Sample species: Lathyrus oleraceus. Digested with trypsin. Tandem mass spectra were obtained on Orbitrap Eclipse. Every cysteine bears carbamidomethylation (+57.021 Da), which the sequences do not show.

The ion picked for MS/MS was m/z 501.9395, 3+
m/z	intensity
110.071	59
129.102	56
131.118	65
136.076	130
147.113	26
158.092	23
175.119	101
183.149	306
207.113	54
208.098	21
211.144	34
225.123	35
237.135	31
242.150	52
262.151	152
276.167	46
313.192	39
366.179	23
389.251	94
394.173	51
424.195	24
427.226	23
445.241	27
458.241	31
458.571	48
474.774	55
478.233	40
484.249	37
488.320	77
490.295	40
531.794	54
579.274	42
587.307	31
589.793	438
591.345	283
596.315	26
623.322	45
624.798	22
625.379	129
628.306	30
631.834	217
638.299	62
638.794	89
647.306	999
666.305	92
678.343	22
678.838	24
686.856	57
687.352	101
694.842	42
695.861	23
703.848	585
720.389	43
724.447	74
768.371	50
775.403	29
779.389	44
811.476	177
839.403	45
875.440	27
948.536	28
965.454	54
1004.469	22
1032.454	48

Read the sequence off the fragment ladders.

Precursor at m/z 501.9395 and 3+, hence neutral mass 1502.797 Da.

The y-ion series, read from the C-terminus, with a start of 19.018 (water plus a proton):
y1 175.119: +156.101 = R
y2 276.167: +101.048 = T
y3 389.251: +113.084 = L/I
y4 488.320: +99.069 = V
y5 625.379: +137.059 = H
y6 724.447: +99.068 = V
y7 811.476: +87.029 = S
y8 948.536: +137.060 = H
Mass difference, last y ion to MH+: 555.27 = residues not identified by this step

So far the sequence reads [555.27 Da]HSVHVLTR, with masses in place of the unread parts. Each L may be isoleucine.

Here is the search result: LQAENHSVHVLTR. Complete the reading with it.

555.27 = LQAEN (calculated 555.265)
The whole peptide comes to 1502.795 Da, against 1502.797 measured.

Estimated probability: 99%
What each peak is: y11^2 (631.834); y7 (811.476); y5 (625.379); y12-NH3^2 (687.352); y1 (175.119); y3 (389.251); y4 (488.320); y6 (724.447); immonium H (110.071); y12-H2O^2 (686.856); y8^2 (474.774); y9^2 (531.794); b2 (242.150); y2 (276.167); y11-NH3^2 (623.322); b2-NH3 (225.123); y10-H2O^2 (587.307); y8 (948.536); y10^2 (596.315); y12^2 (695.861); y1-NH3 (158.092)